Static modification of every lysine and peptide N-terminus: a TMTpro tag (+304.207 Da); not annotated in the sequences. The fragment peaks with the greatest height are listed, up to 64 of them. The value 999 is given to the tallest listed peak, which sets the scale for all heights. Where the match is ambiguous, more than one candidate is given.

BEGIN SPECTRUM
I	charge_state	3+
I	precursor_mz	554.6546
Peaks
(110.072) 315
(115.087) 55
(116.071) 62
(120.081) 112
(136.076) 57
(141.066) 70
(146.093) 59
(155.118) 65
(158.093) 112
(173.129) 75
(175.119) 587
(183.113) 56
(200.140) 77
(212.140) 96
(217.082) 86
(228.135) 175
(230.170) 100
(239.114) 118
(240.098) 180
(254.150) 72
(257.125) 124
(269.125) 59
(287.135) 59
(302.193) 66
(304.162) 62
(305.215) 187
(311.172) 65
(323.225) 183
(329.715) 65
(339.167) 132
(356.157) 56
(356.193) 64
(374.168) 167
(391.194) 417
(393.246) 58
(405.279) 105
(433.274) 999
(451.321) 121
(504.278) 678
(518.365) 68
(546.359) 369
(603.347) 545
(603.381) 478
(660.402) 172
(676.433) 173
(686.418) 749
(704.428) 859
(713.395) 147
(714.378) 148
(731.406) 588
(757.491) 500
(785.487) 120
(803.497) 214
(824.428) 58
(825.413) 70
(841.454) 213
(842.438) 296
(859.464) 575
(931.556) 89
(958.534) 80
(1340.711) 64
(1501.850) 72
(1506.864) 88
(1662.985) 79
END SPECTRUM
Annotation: b1 433.27; b4 704.43; b4-H2O 686.42; y4 504.28; y6 731.41; y1 175.12; y7 859.46; y5 603.35; b3 603.38; y3 391.19; b2 546.36; y7-NH3 842.44; b5 803.50; y7-H2O 841.45; cleaved tag 305.22; int VQ 228.14; a4 676.43; y3-NH3 374.17; y6-NH3 714.38; y6-H2O 713.40; int QQ 257.13; b5-H2O 785.49; y1-NH3 158.09; a1 405.28; b6 931.56; int SE 217.08; y8 958.53; int VQ-CO 200.14; a2 518.37; int VQQ 356.19; y2 304.16; y2-NH3 287.14
Best hit: QLGTVQQVISER [99%]
Formula: C65[13C]7H125N19[15N]2O23 | Precursor mass error: -0.8 ppm | Intensity explained: 74% | Source protein: Collagen alpha-3(VI) chain (COL6A3, P12111) | Residues: 1193-1204 | Neutral mass: 1660.942 Da

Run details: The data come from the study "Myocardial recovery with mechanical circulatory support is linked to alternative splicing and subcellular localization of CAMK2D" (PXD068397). The analysed material came from Homo sapiens. Digested with trypsin. The instrument in this experiment was Q Exactive HF-X. Where isotope peaks gave a fragment's charge, it was converted to its singly charged m/z.